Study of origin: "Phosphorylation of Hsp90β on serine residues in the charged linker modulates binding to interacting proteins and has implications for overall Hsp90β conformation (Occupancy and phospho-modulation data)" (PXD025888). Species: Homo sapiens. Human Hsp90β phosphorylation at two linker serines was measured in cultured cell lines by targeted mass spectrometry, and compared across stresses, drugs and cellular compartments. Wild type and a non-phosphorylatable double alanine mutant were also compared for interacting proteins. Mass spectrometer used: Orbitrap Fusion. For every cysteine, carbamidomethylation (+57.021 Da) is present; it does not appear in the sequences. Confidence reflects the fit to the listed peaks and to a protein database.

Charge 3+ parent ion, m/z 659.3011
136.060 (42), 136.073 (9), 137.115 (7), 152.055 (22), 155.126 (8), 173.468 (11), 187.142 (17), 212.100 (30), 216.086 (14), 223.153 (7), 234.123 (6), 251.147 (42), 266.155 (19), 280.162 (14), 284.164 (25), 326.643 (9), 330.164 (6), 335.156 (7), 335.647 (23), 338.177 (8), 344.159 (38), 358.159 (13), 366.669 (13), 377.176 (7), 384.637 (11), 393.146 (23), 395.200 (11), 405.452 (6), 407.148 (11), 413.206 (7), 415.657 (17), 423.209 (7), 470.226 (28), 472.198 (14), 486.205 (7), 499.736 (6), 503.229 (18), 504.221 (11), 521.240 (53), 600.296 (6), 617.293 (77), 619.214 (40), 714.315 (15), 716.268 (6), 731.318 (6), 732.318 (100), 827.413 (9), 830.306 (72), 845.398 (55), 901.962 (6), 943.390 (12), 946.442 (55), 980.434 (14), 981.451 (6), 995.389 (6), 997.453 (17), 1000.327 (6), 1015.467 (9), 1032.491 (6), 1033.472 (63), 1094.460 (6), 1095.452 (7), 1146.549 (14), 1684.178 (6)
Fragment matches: {"155.126": "y1", "284.164": "y2", "413.206": "y3", "470.226": "y4", "617.293": "y5", "732.318": "y6", "845.398": "y7", "423.209": "y7 2+", "946.442": "y8", "1033.472": "y9", "1146.549": "y10", "251.147": "b2", "338.177": "b3", "619.214": "b5", "716.268": "b6", "830.306": "b7", "415.657": "b7 2+", "943.390": "b8", "472.198": "b8 2+", "137.115": "y1-H2O", "266.155": "y2-H2O", "395.200": "y3-H2O", "714.315": "y6-H2O", "1015.467": "y9-H2O", "521.240": "b5-H3PO4", "407.148": "b7-NH3 2+", "223.153": "a2", "212.100": "int NP", "330.164": "int TLD"}
Best candidate: LHSS(ph)NPNLSTLDFGEEK(+8)
Conf.: fairly confident, 85%
Next best: LHS(ph)SNPNLSTLDFGEEK(+8), doubtful, 15%
Molecular formula: C75[13C]6H127N20[15N]2O33P | Precursor error: -0.0 ppm | Share of listed intensity explained: 66% | Bonds covered: 14 of 16 | Protein: Oxysterol-binding protein-related protein 3 (OSBPL3, Q9H4L5) | Organism: Homo sapiens | Residues whose order the peaks leave open: L1-H2, S4-N5